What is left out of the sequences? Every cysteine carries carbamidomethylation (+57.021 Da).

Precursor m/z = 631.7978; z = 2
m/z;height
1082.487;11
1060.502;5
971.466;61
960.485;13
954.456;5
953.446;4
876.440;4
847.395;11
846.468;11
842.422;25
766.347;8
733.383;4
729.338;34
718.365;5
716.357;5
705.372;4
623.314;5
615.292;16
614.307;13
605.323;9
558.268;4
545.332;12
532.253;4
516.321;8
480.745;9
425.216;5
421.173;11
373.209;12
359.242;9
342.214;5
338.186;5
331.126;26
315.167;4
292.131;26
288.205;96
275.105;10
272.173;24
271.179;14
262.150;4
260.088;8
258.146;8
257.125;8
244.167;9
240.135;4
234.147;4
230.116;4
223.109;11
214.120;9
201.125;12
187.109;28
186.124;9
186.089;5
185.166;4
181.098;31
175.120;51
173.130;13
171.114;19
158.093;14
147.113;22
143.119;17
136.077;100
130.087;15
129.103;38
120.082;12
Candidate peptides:
1. YQEINGGYYR [0.99]
Chemical formula: C57H79N15O18 | Explained intensity: 38% | Bonds covered: 7 of 9 | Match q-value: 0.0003 | Protein's organism: Arabidopsis thaliana | Measured neutral mass: 1261.581 Da | Order not shown by the fragments: Y1-Q2, G7-Y8
Identified fragments: immonium Y = 136.08 | y1-NH3 = 158.09 | y1 = 175.12 | b2-NH3 = 275.11 | b2 = 292.13 | y2 = 338.19 | b3 = 421.17 | y4 = 558.27 | y5 = 615.29 | y6 = 729.34 | y7 = 842.42 | y8-H2O = 953.45 | y8-H2O iso1 = 954.46 | y8 = 971.47 | y9-NH3 = 1082.49

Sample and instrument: The biological material was derived from Arabidopsis thaliana. Experimental condition: strain: Col-0; genotype: wild type; material: seedlings (cotyledons); treatment: lincomycin; time: 6 days after sowing; extract: soluble protein fraction. The protein sample was treated with trypsin for digestion. Data were collected on Q Exactive.